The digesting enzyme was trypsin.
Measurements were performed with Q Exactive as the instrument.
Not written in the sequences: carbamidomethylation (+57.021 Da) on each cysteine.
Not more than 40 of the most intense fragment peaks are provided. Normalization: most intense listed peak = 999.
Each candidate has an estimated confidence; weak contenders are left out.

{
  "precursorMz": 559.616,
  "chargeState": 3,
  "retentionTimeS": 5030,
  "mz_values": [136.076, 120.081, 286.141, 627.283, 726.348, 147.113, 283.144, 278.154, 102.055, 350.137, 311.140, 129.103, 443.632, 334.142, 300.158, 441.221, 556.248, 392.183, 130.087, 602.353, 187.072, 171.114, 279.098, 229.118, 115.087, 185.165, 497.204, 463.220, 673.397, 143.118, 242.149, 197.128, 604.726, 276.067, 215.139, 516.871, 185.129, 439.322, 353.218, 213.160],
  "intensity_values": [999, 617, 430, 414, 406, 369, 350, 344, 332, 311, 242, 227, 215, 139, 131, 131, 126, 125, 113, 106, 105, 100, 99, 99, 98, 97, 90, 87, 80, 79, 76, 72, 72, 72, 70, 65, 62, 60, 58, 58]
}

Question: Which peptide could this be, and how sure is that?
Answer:
1. FYIDAVEIVADYMK (very high)

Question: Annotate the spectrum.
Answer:
- 102.055: Imm-E
- 120.081: Imm-F
- 129.103: y(1)-H2O
- 130.087: y(1)-NH3
- 136.076: Imm-Y
- 143.118: AV-CO internal
- 147.113: y(1)
- 171.114: AV internal
- 185.165: IV-CO internal
- 187.072: DA internal
- 213.160: IV internal
- 229.118: ID internal
- 278.154: y(2)
- 279.098: DY internal
- 283.144: a(2)
- 286.141: DAV internal
- 300.158: IDA internal
- 311.140: b(2)
- 350.137: ADY internal
- 392.183: YID internal
- 441.221: y(3)
- 463.220: YIDA internal
- 556.248: y(4)
- 627.283: y(5)
- 726.348: y(6)

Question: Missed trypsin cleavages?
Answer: Missed sites: 0.